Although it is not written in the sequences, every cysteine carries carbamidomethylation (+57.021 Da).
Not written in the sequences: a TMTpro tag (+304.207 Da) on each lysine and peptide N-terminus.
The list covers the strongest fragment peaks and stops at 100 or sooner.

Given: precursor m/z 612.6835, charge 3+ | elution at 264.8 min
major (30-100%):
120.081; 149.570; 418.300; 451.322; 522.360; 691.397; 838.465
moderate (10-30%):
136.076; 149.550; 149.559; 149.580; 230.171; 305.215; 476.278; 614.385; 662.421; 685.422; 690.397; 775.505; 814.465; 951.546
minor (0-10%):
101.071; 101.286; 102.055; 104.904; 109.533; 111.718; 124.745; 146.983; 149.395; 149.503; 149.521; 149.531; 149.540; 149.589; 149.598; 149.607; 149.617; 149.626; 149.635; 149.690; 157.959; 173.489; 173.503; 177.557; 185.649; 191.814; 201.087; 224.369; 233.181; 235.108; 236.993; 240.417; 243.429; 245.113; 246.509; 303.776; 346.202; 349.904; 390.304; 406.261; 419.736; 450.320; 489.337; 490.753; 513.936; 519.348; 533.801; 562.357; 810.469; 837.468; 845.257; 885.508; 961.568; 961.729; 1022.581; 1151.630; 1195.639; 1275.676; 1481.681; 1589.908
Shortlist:
- TLGDFLAEYAK	99%
Mods: only the fixed ones; Elemental formula: C73[13C]14H136N14[15N]4O24; Calculated monoisotopic mass: 1835.0326 Da; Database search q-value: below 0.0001; Protein: Poly [ADP-ribose] polymerase (Parp1, Q921K2); Species: Mus musculus; Precursor neutral mass: 1835.029 Da; Order taken from the database: G3-D4
Interpreted peaks:
| m/z | ion |
|---|---|
| 838.465 | b5 |
| 691.397 | b4 |
| 451.322 | y1 |
| 120.081 | immonium F |
| 522.360 | y2 |
| 136.076 | immonium Y |
| 685.422 | y3 |
| 951.546 | b6 |
| 305.215 | tag ion |
| 814.465 | y4 |
| 1151.630 | b8 |
| 810.469 | a5 |
| 201.087 | internal AE |
| 1022.581 | b7 |
| 885.508 | y5 |
| 519.348 | b2 |
| 406.261 | b1 |
| 235.108 | internal YA |
| 102.055 | immonium E |

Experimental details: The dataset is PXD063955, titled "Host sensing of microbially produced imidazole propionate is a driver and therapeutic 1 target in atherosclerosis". Sample species: Mus musculus. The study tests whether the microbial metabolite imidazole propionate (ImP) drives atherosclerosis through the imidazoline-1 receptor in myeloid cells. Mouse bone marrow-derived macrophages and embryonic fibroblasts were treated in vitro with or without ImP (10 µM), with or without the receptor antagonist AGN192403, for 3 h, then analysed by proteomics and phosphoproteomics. The enzyme used for digestion was trypsin. The measurements used Orbitrap Fusion as the mass spectrometer and HCD for fragmentation.